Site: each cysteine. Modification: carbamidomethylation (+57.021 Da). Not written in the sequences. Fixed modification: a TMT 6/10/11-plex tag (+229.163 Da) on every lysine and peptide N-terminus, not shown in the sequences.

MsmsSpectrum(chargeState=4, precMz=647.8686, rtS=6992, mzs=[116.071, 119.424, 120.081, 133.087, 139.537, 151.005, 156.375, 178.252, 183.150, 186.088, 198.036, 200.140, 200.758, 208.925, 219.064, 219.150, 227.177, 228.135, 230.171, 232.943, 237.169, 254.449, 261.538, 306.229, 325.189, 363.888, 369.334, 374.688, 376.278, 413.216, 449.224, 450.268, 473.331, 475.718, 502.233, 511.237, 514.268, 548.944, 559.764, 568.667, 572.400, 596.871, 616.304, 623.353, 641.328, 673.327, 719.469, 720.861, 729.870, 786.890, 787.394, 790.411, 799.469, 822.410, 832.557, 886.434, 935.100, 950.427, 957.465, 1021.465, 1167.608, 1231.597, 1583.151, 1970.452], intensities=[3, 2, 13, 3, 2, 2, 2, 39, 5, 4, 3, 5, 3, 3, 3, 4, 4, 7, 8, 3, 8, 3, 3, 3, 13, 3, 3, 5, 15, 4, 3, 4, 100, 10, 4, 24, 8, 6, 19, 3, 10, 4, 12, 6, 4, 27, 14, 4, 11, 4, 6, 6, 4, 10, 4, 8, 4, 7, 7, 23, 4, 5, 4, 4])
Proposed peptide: M(ox)HFSSDAPINLNALLFVPK
Assignment confidence: secure
Formula: C114[13C]8H192N26[15N]2O31S; Monoisotopic mass: 2587.4238 Da; Precursor error: +8.3 ppm; Matched intensity: 75%; Cleavages seen: 15 of 18; Precursor neutral mass: 2587.445 Da
Matched peaks: 473.331 -> y2 | 673.327 -> b10(2+) | 511.237 -> b7(2+) | 1021.465 -> b7 | 559.764 -> b8(2+) | 376.278 -> y1 | 719.469 -> y4 | 325.189 -> internal-PIN | 120.081 -> immonium F | 616.304 -> b9(2+) | 729.870 -> b11(2+) | 822.410 -> b13(2+) | 475.718 -> b6(2+) | 572.400 -> y3 | 514.268 -> b2 | 237.169 -> y2(2+) | 230.171 -> cleaved tag | 886.434 -> b6-CH4SO | 228.135 -> internal-IN | 957.465 -> b7-CH4SO | 950.427 -> b6 | 623.353 -> internal-PINLNA | 787.394 -> b12(2+) 13C | 374.688 -> b4(2+) | 1231.597 -> b9 | 200.140 -> internal-IN-CO | 227.177 -> internal-LL | 413.216 -> internal-NLNA | 502.233 -> b7-H2O(2+) | 450.268 -> b2-CH4SO | 1167.608 -> b9-CH4SO | 786.890 -> b12(2+) | 720.861 -> b11-H2O(2+) | 832.557 -> y5 | 186.088 -> internal-NA

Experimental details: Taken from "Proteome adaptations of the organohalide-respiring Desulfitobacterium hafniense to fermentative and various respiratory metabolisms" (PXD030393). This one is from Desulfitobacterium hafniense DCB-2. Recorded for this sample: strain: DCB-2; material: cells; extract: OFF-Gel peptide fraction; fraction: 09. Proteins were subjected to digestion with trypsin. Instrument: Orbitrap Fusion Lumos (fragmentation by HCD).